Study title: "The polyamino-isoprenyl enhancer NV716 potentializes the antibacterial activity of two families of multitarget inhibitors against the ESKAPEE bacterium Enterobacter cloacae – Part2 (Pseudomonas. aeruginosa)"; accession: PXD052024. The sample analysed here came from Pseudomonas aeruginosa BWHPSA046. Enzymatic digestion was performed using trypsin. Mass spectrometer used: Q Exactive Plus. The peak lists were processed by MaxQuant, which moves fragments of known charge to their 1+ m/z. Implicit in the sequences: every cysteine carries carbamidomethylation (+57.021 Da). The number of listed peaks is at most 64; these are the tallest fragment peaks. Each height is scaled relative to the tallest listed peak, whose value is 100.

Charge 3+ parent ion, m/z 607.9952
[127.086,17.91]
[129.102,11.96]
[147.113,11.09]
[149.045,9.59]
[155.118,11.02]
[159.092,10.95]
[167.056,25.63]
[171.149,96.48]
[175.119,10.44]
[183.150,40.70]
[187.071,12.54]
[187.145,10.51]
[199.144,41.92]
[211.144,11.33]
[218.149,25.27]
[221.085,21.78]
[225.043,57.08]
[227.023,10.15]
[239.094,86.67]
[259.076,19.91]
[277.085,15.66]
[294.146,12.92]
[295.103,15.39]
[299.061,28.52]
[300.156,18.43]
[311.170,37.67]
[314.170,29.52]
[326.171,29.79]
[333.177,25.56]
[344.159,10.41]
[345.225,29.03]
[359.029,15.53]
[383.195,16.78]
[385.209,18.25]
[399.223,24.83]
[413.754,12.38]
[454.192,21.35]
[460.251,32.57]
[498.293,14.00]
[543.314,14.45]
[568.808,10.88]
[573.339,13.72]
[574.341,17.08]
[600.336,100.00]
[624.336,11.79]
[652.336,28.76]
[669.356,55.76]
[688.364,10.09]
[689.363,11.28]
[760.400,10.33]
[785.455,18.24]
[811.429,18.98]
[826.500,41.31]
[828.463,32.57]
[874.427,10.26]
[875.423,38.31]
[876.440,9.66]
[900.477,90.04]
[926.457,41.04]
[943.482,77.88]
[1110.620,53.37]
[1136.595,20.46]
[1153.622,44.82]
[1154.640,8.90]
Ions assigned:
147.113  y1 +K
218.149  y2 +A
333.177  y3 +D
543.314  y5 +PI
600.336  y6 +G
828.463  y8 +GK(+43.01)
943.482  y9 +D
1153.622  y11 +PI
199.144  b2 +VV
314.170  b3 +D
385.209  b4 +A
498.293  b5 +L
669.356  b7 +GN
129.102  y1-H2O
811.429  y8-NH3
926.457  y9-NH3
1136.595  y11-NH3
652.336  b7-NH3
171.149  a2
183.150  internal PI-CO
187.071  internal DA
211.144  internal PI
300.156  internal DAL
326.171  internal PID
344.159  internal DGK(+43.01)
383.195  internal PIDG
399.223  internal VDAL
Match: VVDALGNPIDGK(+43.01)GPIDAK
Probability correct: 90%
Mods: carbamylation on K12; Chemical formula: C79H132N22O27; Calculated mass: 1820.9632 Da; Error: +0.3 ppm; Intensity explained: 50%; Bond coverage: 12 of 17; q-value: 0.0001; Source protein: ATP synthase subunit alpha (atpA, Q9HT18); Protein positions: 108-125; Taxon: Pseudomonas aeruginosa; Observed mass: 1820.964 Da